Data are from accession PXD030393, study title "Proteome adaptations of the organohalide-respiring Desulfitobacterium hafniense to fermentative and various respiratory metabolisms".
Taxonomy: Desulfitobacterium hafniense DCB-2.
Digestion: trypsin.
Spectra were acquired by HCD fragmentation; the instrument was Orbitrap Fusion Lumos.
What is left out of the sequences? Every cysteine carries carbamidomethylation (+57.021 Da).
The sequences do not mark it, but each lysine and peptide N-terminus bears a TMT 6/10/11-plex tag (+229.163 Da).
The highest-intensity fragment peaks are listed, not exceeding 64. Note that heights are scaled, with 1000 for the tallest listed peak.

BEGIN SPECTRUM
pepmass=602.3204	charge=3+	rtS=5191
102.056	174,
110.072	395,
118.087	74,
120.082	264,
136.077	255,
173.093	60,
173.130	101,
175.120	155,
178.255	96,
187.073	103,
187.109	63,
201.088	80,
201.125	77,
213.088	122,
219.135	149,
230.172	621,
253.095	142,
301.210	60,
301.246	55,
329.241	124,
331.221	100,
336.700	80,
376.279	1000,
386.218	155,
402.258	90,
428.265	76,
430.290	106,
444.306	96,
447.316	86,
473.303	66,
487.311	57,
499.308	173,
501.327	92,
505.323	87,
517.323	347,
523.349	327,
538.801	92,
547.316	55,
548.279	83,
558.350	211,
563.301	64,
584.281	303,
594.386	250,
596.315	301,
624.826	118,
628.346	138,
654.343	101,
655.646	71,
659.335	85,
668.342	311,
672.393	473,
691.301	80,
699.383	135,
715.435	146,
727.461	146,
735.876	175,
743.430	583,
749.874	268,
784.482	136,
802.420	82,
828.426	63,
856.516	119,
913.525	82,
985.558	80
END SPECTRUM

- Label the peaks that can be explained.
  102.056 immonium E | 175.120 y1 | 230.172 whole tag | 301.246 a1 | 329.241 b1 | 428.265 y4-CH4SO | 430.290 b2 | 499.308 b3-H2O | 517.323 b3 | 563.301 y5 | 596.315 prec-H2O^3 | 628.346 y6-CH4SO | 699.383 y7-CH4SO | 727.461 b5 | 784.482 b6 | 828.426 y8-CH4SO | 913.525 b7

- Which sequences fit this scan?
  VTSPLGEEAEAIM(+15.99)GR, probability 0.99

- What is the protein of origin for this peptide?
  Glycerate kinase (Dhaf_3291, B8G2F9), residues 65 to 79.